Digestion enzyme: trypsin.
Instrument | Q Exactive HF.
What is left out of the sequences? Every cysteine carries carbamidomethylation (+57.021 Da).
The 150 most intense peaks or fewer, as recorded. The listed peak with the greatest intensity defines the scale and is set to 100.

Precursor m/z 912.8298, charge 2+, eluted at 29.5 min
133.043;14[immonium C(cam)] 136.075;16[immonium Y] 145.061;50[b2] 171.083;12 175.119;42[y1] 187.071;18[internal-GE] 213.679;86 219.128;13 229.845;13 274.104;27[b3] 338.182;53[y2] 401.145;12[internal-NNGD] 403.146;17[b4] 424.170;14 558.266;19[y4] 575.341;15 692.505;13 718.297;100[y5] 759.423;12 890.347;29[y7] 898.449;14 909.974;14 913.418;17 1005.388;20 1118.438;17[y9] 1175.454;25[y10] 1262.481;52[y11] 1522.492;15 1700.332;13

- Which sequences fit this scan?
  SGEECSGNNGDCGYYR
Confidence: high, 99%
Runners-up: nothing close

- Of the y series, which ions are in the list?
  y1, y2, y4, y5, y7, y9, y10 and y11.